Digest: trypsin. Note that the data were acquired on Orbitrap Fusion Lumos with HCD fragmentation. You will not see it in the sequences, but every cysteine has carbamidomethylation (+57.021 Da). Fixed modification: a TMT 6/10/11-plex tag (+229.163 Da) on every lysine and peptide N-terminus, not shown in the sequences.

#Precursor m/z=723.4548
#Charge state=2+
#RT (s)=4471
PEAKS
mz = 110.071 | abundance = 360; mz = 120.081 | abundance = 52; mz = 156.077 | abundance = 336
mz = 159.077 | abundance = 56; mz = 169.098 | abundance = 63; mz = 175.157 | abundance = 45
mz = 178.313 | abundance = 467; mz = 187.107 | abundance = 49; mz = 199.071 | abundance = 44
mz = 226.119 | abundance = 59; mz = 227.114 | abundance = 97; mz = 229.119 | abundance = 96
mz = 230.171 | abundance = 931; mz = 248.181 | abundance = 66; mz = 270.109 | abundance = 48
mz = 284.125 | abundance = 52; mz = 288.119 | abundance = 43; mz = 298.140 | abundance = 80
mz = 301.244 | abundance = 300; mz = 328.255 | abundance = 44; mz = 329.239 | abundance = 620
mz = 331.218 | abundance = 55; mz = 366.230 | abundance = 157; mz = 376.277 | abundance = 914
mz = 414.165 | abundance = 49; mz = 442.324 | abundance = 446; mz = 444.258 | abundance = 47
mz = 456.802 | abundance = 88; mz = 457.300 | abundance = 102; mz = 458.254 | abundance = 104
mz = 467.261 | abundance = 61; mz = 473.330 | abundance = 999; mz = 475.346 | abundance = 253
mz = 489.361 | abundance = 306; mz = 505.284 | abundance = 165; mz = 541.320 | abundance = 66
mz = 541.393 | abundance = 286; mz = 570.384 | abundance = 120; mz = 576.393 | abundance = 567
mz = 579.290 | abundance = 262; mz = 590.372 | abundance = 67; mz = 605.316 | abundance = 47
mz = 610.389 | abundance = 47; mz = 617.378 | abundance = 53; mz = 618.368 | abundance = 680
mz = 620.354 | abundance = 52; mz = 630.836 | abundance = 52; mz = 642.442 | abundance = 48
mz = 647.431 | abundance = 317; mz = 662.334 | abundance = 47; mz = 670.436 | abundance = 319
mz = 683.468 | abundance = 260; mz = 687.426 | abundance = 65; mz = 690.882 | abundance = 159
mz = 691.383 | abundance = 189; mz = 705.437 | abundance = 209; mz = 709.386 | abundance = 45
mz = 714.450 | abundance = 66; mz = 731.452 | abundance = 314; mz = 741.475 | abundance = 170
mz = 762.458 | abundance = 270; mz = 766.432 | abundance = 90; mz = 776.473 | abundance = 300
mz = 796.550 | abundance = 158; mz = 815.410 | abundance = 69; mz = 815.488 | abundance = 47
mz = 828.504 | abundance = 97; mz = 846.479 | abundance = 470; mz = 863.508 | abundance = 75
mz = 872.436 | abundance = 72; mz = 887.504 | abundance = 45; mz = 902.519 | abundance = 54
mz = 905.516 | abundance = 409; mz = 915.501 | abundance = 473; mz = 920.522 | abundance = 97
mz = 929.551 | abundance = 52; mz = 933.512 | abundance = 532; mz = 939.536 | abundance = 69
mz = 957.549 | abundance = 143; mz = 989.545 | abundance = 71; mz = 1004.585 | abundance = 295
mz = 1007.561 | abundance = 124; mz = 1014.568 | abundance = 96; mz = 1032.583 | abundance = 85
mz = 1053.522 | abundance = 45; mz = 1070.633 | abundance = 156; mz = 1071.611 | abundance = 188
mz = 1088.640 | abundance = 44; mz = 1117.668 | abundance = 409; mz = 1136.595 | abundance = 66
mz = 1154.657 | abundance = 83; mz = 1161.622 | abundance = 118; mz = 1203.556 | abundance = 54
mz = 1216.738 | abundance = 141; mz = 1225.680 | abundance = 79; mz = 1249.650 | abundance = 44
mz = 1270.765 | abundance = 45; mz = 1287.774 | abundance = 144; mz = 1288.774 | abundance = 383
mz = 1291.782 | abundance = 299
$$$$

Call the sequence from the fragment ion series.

The precursor is at m/z 723.4548, its charge is 2+, and its neutral mass is 1444.895 Da.

y ladder, read from the C-terminal end, beginning with water plus a proton (19.018):
y1 376.277: +357.259 = K(+229.16)
y2 489.361: +113.084 = L/I
y4 705.437: +216.076 = a gap, perhaps D + T, or E + S
y5 776.473: +71.036 = A
y6 905.516: +129.043 = E
y7 1004.585: +99.069 = V
y8 1117.668: +113.083 = L/I
Going from the last y ion to the whole peptide (MH+): 328.23 = V with the terminal +229.16

In the b series, reading runs from the N-terminus and begins at a proton (1.007):
b1 329.239: +328.232 = V with the terminal +229.16
b2 442.324: +113.085 = L/I
b3 541.393: +99.069 = V
b4 670.436: +129.043 = E
b5 741.475: +71.039 = A
b6 828.504: +87.029 = S
b7 957.549: +129.045 = E
b8 1070.633: +113.084 = L/I
Gap between the last b ion and the whole peptide (MH+, less water): 357.26 = K(+229.16)

The match is the peptide VLVEASELK. Its calculated mass is 1444.891 Da. The steps do not tell L from I, so the letters chosen there are not shown by the ladders.

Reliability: confident
Fragment annotation:
mz,ion
230.171,tag ion
270.109,int(EAS-H2O)
288.119,int(EAS)
301.244,a1
329.239,b1
376.277,y1
442.324,b2
444.258,y6-H2O 2+
489.361,y2
541.393,b3
642.442,a4
670.436,b4
687.426,y4-H2O
705.437,y4
714.450,p-H2O 2+
741.475,b5
776.473,y5
828.504,b6
887.504,y6-H2O
905.516,y6
929.551,a7
939.536,b7-H2O
957.549,b7
1004.585,y7
1070.633,b8
1117.668,y8